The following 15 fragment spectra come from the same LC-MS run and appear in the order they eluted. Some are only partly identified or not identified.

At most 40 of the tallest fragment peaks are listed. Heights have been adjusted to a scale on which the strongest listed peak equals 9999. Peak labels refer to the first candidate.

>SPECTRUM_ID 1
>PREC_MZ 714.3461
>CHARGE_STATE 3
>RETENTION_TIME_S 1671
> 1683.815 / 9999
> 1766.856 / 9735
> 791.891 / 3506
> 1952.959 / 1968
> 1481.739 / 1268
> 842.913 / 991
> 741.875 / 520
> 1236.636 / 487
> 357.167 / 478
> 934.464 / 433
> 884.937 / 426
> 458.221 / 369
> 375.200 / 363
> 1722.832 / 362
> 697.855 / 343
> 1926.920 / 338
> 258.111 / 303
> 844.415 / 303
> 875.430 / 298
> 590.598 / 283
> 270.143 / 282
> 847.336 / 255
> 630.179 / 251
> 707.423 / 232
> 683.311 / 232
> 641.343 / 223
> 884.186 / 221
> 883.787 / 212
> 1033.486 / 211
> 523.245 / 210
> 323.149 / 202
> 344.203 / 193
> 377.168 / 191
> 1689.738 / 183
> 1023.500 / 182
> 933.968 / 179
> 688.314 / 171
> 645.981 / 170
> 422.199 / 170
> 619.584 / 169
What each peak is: {"b3-H2O": 258.11, "internal-SVT(-h2o)": 270.14, "internal-TTSS": 377.17, "b5": 458.22, "y14^2+": 697.86, "y16^2+": 791.89, "y18-NH3^2+": 875.43, "y10-NH3": 1033.49, "y12": 1236.64, "y15": 1481.74, "y17": 1683.82, "y18": 1766.86, "y20": 1952.96}
Proposed peptide: STSVT(-h2o)TTSSASVTTTSNASGRR
Confidence: very low
Alternatives: STSVTT(-h2o)TSSASVTTTSNASGRR (very low)
The doubt is over which residue is modified.

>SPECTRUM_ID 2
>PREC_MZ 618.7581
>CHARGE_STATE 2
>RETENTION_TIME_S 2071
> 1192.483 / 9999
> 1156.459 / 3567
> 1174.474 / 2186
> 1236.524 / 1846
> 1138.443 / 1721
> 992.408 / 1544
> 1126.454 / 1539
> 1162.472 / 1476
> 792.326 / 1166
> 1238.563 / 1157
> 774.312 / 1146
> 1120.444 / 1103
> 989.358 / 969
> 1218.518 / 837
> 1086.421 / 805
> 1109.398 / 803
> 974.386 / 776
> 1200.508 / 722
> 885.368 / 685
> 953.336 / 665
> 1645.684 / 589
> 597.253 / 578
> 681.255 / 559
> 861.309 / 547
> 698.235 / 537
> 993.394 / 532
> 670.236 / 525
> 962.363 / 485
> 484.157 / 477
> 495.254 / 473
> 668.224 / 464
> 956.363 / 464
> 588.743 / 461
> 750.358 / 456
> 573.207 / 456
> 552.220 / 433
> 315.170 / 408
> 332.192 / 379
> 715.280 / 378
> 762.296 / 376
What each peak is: {"b6": 698.24, "b7": 861.31, "b8": 989.36}
Proposed peptide: AEAESWYQTK plus an aluminium ion in place of three protons (+23.958 Da), site not determined
Confidence: very low

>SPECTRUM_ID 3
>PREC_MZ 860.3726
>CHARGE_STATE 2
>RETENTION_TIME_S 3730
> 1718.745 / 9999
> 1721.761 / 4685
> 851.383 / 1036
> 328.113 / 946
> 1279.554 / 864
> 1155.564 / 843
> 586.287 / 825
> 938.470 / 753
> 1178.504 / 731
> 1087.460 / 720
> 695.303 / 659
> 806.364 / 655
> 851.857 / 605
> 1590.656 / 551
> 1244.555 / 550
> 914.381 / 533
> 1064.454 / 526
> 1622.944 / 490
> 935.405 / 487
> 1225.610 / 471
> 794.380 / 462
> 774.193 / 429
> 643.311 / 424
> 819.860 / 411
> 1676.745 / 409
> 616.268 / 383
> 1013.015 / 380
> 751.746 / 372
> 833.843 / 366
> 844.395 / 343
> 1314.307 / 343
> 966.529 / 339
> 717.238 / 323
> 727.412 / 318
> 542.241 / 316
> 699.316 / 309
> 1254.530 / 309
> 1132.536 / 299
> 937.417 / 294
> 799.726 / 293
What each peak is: {"b3": 328.11, "b5": 542.24, "y4": 586.29, "y5": 643.31, "y6": 806.36, "precursor-H2O^2+": 851.38, "precursor-NH3^2+": 851.86, "b8": 914.38, "y7": 935.41, "y8": 1064.45, "y9": 1178.50, "y10": 1279.55}
Proposed peptide: PDDITNEEYGEFYK
Confidence: very high
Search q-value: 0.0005
Order taken from the database: P1-D3, E11-K14

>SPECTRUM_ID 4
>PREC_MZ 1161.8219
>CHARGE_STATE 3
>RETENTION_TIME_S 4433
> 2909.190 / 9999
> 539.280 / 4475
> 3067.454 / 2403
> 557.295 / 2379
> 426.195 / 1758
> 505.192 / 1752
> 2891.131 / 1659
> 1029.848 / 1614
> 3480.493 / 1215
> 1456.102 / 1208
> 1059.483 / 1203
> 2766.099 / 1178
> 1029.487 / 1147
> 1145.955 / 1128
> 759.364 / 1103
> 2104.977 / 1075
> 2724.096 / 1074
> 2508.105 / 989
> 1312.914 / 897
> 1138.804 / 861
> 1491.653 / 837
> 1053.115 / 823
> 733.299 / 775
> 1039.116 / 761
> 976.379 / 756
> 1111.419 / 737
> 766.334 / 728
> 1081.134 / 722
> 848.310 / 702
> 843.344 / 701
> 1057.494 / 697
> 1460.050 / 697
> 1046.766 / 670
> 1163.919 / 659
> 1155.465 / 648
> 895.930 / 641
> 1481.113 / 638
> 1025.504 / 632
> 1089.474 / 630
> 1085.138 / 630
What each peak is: {"b4-H2O": 426.20, "y4": 505.19, "b5-H2O": 539.28, "b5": 557.30, "y6": 733.30, "y13^2+": 766.33, "y7": 848.31, "y8": 976.38, "y9": 1089.47, "b26-H2O^2+": 1481.11, "b22": 2508.11, "y25-H2O": 2909.19}
Proposed peptide: DNLTLW(diox)TSDMQGDGEEQNKEALQDVEDENQ
Confidence: very low
Alternatives: DNLTLWTSDM(diox)QGDGEEQNKEALQDVEDENQ (very low)
The doubt is over which residue is modified.

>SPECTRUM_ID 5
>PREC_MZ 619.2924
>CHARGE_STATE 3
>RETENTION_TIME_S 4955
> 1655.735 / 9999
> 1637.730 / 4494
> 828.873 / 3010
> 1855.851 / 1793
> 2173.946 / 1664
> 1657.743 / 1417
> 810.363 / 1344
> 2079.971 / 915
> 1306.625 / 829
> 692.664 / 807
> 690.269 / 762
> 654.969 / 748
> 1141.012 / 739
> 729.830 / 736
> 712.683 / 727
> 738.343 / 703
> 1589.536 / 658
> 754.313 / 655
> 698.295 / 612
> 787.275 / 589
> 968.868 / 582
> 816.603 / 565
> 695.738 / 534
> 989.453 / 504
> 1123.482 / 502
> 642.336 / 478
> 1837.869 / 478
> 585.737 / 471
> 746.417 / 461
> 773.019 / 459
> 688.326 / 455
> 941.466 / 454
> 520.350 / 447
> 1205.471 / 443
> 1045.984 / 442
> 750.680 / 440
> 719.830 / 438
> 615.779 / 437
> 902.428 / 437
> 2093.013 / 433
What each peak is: {"y4": 520.35, "y12-NH3^2+": 738.34, "y6-NH3": 746.42, "y7": 902.43, "b10-NH3": 1205.47, "y10": 1306.63, "y13-H2O": 1637.73, "y13": 1655.74}
Proposed peptide: SIYGEKFEDENFILK with an aluminium ion in place of three protons (+23.958 Da) (unlocalised)
Confidence: very low

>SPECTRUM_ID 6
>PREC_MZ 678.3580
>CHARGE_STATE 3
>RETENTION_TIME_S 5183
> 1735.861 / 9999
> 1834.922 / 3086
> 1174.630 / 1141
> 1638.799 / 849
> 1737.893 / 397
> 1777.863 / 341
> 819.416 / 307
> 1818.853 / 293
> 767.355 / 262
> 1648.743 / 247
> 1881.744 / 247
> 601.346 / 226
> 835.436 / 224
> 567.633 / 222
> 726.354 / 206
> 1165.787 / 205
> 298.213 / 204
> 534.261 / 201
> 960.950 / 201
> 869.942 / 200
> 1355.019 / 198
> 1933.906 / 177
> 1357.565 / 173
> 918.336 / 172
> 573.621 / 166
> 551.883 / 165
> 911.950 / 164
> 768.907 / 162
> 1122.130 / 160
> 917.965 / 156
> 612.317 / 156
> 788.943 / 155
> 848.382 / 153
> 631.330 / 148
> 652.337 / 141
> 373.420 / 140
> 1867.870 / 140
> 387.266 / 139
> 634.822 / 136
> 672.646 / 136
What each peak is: {"b3": 298.21, "y3": 387.27, "y16^3+": 612.32, "y11^2+": 652.34, "y7": 835.44, "y16^2+": 917.97, "y10": 1174.63, "y14": 1638.80, "y15": 1735.86, "y16": 1834.92}
Proposed peptide: VVVPSTFEPNKEGDFVLR
Confidence: high
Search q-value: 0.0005
Order taken from the database: S5-F7, P9-K11, E12-F15, V16-R18

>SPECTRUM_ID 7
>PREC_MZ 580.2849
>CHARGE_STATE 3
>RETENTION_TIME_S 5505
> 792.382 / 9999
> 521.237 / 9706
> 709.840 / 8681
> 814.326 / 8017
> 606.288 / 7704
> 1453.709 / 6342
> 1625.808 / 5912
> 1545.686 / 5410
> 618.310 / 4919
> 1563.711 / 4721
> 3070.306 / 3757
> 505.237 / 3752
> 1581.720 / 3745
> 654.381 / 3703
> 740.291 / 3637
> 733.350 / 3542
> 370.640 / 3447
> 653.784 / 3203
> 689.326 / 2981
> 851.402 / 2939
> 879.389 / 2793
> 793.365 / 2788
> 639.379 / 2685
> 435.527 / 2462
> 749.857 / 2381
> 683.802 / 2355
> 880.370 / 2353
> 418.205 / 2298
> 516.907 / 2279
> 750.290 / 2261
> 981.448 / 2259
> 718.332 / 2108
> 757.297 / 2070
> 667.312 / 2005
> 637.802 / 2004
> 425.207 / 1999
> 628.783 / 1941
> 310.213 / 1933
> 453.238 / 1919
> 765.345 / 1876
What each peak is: {"y6-NH3^2+": 370.64, "y3": 418.21, "y4": 505.24, "y5": 618.31, "b6": 654.38, "y12-H2O^2+": 683.80, "y6-NH3": 740.29, "y6": 757.30}
Proposed peptide: LQLEAVNITDLSENR with an aluminium ion in place of three protons (+23.958 Da); the site is not settled
Confidence: low

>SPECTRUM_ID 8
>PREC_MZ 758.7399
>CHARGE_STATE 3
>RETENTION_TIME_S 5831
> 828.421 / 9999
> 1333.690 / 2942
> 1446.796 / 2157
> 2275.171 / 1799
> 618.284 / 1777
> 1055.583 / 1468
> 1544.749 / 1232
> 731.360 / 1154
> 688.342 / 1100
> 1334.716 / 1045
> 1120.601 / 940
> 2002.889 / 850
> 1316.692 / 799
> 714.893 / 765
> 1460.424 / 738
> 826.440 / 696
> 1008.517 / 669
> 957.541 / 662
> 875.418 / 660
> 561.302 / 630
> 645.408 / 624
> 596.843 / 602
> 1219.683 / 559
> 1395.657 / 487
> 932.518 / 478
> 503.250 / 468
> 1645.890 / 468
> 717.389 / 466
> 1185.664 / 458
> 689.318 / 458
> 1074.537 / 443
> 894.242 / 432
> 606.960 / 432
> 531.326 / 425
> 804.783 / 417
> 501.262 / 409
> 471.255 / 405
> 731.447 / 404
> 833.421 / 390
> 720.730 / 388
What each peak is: {"y9^2+": 471.26, "y5": 503.25, "y6": 618.28, "b13-H2O^2+": 714.89, "y7": 731.36, "b7": 731.45, "y8": 828.42, "b9": 957.54, "y19-NH3^2+": 1008.52, "b20-H2O^2+": 1055.58, "b10": 1120.60, "b11": 1219.68, "b12-NH3": 1316.69, "b12": 1333.69, "b13": 1446.80}
Proposed peptide: LKAFLASPEYVNLPIN(deam)GNGKQ
Confidence: moderate
Alternatives: LKAFLASPEYVNLPINGN(deam)GKQ (very low)
The doubt is over which residue is modified.

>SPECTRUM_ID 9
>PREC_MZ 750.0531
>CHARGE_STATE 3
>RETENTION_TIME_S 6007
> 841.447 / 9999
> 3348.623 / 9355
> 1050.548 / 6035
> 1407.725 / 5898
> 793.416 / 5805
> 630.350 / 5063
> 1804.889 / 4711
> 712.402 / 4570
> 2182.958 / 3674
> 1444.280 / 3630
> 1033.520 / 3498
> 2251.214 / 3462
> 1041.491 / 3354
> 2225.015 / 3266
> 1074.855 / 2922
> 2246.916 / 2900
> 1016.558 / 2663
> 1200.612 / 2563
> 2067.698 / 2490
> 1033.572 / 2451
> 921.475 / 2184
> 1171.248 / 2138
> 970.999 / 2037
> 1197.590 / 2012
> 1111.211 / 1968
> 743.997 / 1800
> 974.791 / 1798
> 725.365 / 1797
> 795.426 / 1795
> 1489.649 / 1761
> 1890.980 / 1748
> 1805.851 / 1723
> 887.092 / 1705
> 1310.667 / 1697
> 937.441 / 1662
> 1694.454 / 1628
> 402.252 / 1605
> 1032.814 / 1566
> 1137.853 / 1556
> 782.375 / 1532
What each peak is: {"y3": 402.25, "y5": 630.35, "b6": 712.40, "y6": 793.42, "b7": 841.45, "y7": 921.48, "b9-H2O": 1033.57, "y9": 1197.59, "y10": 1310.67, "y11": 1407.73}
Proposed peptide: TVRQNLEPLFEQYIN(deam)NLR
Confidence: moderate
Alternatives: TVRQNLEPLFEQYINN(deam)LR (very low)
The doubt is over which residue is modified.

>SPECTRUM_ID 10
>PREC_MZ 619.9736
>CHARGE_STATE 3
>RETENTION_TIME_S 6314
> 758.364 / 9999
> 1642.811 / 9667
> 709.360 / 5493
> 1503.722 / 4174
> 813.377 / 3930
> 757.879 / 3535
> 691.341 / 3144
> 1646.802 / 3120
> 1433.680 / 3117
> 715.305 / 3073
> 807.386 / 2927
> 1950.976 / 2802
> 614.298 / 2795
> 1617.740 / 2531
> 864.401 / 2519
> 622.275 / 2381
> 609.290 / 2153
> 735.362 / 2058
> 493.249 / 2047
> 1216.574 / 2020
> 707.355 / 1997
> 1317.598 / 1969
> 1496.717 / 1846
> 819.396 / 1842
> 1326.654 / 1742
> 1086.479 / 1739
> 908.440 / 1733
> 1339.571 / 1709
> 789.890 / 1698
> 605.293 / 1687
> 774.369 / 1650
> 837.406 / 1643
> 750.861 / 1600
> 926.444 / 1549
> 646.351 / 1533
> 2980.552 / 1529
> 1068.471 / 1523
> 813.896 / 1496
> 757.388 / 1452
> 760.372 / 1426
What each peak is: {"y5-NH3": 605.29, "precursor-NH3^3+": 614.30, "y6-H2O": 691.34, "y6": 709.36, "y13^2+": 758.36, "y14-H2O^2+": 813.38, "y7-H2O": 819.40, "y7": 837.41, "b8": 908.44, "y9-NH3": 1086.48, "y10": 1216.57}
Proposed peptide: TLQGLEIELQSQLSM(ox)K with an aluminium ion in place of three protons (+23.958 Da) (unlocalised)
Confidence: very low
Alternatives: TIQGLEIELQSQLSM(ox)K and an aluminium ion in place of three protons (+23.958 Da), position not fixed by the fragments (very low)
The I/L forms fit the peaks equally well.

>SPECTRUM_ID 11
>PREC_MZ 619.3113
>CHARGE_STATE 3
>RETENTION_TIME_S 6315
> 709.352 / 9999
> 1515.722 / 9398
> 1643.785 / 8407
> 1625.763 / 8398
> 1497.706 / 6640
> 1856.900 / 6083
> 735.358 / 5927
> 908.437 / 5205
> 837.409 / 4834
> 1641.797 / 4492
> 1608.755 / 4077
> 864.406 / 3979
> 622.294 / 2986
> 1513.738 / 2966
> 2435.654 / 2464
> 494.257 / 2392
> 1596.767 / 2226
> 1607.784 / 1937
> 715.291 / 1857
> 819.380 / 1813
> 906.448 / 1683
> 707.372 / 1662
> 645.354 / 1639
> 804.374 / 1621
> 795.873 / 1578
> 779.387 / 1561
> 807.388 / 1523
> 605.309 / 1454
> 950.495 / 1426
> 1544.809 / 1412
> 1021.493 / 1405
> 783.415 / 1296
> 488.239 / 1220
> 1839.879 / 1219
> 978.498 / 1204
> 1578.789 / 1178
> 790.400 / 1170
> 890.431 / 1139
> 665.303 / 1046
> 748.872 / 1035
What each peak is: {"y4": 494.26, "y6-CH4SO": 645.35, "y6": 709.35, "y7": 837.41, "b8": 906.45, "y8": 950.50, "y13-H2O": 1497.71, "y13": 1515.72, "y14-H2O": 1625.76, "y14": 1643.79}
Proposed peptide: VLQGLEIELQSQLSM(ox)K and an aluminium ion in place of three protons (+23.958 Da), position not fixed by the fragments
Confidence: low

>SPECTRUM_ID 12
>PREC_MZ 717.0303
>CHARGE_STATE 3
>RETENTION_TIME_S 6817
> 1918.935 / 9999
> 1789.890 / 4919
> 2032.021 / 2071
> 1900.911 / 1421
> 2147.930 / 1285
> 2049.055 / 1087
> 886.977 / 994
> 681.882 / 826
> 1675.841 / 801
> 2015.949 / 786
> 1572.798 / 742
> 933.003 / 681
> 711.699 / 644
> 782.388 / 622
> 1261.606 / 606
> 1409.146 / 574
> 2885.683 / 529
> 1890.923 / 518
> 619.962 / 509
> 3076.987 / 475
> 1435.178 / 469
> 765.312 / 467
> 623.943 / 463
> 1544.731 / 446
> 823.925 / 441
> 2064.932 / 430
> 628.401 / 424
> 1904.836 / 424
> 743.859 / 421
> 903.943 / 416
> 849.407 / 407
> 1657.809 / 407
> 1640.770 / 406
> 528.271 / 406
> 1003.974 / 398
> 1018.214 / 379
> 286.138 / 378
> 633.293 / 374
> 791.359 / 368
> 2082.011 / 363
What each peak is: none made
Proposed peptide: no peptide assigned

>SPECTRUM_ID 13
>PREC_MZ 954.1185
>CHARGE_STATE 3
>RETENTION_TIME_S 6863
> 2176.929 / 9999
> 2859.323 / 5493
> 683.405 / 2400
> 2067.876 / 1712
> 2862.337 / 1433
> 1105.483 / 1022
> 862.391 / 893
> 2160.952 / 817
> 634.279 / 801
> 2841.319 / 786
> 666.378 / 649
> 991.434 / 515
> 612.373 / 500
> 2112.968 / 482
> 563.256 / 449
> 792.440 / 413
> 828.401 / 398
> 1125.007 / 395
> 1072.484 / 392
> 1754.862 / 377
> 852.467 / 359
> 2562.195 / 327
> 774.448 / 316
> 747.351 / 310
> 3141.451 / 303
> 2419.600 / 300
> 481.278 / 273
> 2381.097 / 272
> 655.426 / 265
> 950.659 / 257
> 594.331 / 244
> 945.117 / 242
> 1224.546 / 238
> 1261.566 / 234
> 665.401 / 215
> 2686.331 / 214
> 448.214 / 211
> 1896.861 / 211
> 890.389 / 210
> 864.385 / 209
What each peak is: {"y4": 448.21, "b5-H2O": 481.28, "b6": 612.37, "y6": 634.28, "b7-H2O": 665.40, "b7-NH3": 666.38, "b7": 683.41, "y8": 862.39, "y9": 991.43, "y10": 1105.48, "y21^2+": 1125.01, "y12": 1261.57, "y20-NH3": 2160.95, "y24": 2562.20}
Proposed peptide: NALLSLAKGD(-h2o)RSEDFGVNEDLADSDAR
Confidence: very low
Alternatives: NALLSLAKGDRSED(-h2o)FGVNEDLADSDAR (very low); NALLSLAKGDRS(-h2o)EDFGVNEDLADSDAR (very low); NALLSLAKGDRSE(-h2o)DFGVNEDLADSDAR (very low)
The doubt is over which residue is modified.

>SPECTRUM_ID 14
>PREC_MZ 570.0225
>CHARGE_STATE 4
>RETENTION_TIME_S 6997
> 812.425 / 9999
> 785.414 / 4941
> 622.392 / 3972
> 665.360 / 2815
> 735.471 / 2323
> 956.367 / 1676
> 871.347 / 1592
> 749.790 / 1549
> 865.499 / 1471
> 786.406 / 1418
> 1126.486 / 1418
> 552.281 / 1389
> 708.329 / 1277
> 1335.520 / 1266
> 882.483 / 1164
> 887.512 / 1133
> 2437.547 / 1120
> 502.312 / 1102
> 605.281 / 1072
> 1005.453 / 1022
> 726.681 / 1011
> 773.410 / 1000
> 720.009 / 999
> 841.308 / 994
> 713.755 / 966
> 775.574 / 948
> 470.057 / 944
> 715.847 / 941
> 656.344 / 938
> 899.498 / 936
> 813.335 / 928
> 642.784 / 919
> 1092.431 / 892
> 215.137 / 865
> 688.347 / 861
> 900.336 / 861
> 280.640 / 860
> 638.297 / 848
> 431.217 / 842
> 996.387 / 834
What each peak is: {"y5": 622.39, "y12^2+": 715.85, "y6": 735.47}
Proposed peptide: TDLEM(ox)QIEGLNEELAYLKK with an aluminium ion in place of three protons (+23.958 Da); the site is not settled
Confidence: low

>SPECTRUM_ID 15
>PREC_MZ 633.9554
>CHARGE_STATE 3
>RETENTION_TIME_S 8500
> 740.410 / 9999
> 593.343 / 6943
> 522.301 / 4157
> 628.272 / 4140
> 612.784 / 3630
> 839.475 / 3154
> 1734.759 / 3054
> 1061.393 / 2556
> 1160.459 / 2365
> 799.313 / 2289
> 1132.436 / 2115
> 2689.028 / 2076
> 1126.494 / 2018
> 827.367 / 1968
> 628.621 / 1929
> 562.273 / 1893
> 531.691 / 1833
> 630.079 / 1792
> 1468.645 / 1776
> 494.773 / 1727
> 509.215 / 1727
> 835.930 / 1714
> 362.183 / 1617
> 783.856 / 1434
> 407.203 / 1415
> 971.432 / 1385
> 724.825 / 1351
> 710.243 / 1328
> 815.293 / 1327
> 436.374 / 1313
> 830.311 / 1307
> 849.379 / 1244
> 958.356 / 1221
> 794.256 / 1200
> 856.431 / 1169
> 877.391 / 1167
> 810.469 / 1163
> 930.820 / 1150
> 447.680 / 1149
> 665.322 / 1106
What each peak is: {"y4": 522.30, "y5": 593.34, "y10^2+": 612.78, "precursor-NH3^3+": 628.27, "y6": 740.41, "y7": 839.48, "b9": 1061.39, "b10": 1160.46, "y15-H2O": 1734.76}
Proposed peptide: FGVEQDVDM(ox)VFASFIR with an aluminium ion in place of three protons (+23.958 Da); the site is not settled
Confidence: low

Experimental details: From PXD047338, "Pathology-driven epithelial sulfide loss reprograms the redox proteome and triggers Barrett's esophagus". The sample under study is from Homo sapiens. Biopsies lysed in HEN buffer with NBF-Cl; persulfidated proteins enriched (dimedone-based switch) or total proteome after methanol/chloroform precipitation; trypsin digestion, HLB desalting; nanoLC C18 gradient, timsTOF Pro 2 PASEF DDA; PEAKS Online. Conditions of this sample: material: esophageal biopsy. The protein sample was treated with trypsin for digestion. These spectra were measured on timsTOF Pro 2.